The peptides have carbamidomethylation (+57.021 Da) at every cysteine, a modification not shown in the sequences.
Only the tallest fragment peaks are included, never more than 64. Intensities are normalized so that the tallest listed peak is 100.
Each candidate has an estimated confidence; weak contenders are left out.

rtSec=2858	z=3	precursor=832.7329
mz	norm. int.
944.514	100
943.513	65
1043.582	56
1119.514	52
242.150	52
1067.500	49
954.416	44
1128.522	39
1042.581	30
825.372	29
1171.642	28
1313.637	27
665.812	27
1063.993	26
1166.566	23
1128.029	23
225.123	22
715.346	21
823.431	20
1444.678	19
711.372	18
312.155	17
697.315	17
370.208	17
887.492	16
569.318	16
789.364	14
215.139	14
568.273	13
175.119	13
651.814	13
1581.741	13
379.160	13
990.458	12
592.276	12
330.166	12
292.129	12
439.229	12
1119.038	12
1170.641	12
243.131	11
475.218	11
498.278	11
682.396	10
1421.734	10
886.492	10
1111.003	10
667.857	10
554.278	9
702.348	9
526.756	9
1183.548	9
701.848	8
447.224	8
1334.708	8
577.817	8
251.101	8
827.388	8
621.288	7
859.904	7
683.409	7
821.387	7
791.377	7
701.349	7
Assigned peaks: 175.119 y1; 225.123 b2-NH3; 242.150 b2; 370.208 b3; 439.229 y3; 526.756 b8^2+; 568.273 y4; 592.276 b9^2+; 665.812 b10^2+; 697.315 y5; 715.346 b11^2+; 791.377 y12^2+; 825.372 y6; 859.904 y13^2+; 954.416 y7; 990.458 y15^2+; 1063.993 y16^2+; 1067.500 y8; 1111.003 b17^2+; 1119.514 y17-NH3^2+; 1128.029 y17^2+; 1128.522 y17^2+ iso1; 1166.566 y9; 1183.548 b9; 1313.637 y10; 1444.678 y11; 1581.741 y12
Proposed peptides:
1) LQQFFNHHMFVLEQEEYTR (prob. 0.99)
Molecular formula: C114H162N30O32S
Intensity explained: 49%
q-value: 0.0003
Protein: Myosin heavy chain, muscle (PSYICH_LOCUS1747, A0A9P0CEG7)
Taxon: Psylliodes chrysocephalus
Order taken from the database: L1-Q2, F5-N6
Another precursor seems to contribute: ELSYQVGGFIASHVR (2+), giving 330.166 b3; 498.278 y4; 569.318 y5; 621.288 b5; 682.396 y6; 886.492 y8; 943.513 y9; 1042.581 y10; 1170.641 y11

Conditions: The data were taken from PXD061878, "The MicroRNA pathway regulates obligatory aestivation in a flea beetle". Sample species: Psylliodes chrysocephalus. Experimental condition: material: whole body, adult females (pool of 4). Peptides were generated by digestion with trypsin. Instrument = Q Exactive; fragmentation = HCD.